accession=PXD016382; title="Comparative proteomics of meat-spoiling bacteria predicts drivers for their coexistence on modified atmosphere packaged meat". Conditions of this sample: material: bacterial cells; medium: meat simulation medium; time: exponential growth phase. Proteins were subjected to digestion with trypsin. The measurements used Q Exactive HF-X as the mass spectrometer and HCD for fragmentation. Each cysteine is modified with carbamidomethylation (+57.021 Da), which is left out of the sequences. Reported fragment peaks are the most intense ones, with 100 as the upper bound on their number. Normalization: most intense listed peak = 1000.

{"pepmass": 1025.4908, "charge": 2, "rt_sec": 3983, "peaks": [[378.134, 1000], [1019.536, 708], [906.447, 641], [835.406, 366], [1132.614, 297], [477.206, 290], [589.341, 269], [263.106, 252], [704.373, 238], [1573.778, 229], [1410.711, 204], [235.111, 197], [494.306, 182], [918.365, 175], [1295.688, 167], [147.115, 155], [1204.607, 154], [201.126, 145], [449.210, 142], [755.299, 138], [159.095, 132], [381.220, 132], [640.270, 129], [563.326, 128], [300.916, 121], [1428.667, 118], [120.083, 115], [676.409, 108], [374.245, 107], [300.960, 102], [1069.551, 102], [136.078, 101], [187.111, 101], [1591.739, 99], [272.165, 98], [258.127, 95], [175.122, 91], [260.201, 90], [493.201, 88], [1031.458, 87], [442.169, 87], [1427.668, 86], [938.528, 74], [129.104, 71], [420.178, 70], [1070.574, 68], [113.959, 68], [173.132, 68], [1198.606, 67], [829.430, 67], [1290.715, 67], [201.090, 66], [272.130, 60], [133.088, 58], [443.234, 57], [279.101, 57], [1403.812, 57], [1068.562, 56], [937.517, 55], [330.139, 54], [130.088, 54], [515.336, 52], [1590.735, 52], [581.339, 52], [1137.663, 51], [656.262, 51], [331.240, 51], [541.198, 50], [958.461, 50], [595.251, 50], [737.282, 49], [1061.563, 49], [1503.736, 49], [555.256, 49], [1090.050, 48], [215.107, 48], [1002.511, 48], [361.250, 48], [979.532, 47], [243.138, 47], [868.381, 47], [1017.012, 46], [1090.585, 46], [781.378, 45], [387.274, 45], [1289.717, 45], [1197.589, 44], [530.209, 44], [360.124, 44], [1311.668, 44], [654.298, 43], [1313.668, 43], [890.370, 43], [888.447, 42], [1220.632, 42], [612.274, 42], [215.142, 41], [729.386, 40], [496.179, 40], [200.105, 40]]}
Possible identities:
1. DFDVYDYIIAMDSQNLK, confident, 99%
Formula: C92H136N20O31S
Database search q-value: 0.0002
Order taken from the database: D1-F2, S13-Q14
Fragment annotation:
| m/z | ion |
|---|---|
| 120.083 | imm(F) |
| 129.104 | y1-H2O |
| 130.088 | y1-NH3 |
| 136.078 | imm(Y) |
| 147.115 | y1 |
| 187.111 | int. DV-CO |
| 215.107 | int. DV |
| 235.111 | a2 |
| 260.201 | y2 |
| 263.106 | b2 |
| 279.101 | int. YD |
| 360.124 | b3-H2O |
| 374.245 | y3 |
| 378.134 | b3 |
| 442.169 | int. YDY |
| 443.234 | int. SQNL |
| 449.210 | a4 |
| 477.206 | b4 |
| 493.201 | int. DVYD |
| 555.256 | int. YDYI |
| 589.341 | y5 |
| 612.274 | a5 |
| 640.270 | b5 |
| 704.373 | y6 |
| 737.282 | b6-H2O |
| 755.299 | b6 |
| 835.406 | y7 |
| 888.447 | y8-H2O |
| 890.370 | a7 |
| 906.447 | y8 |
| 918.365 | b7 |
| 1002.511 | y9-NH3 |
| 1019.536 | y9 |
| 1031.458 | b8 |
| 1132.614 | y10 |
| 1295.688 | y11 |
| 1410.711 | y12 |
| 1573.778 | y13 |
Likely interfering peptide: TVAWYDNEMSYTAQLVR (2+), giving y1 175.122, b2 201.126, b3 272.165, y3 387.274, y4 515.336, y8 937.517, y9 1068.562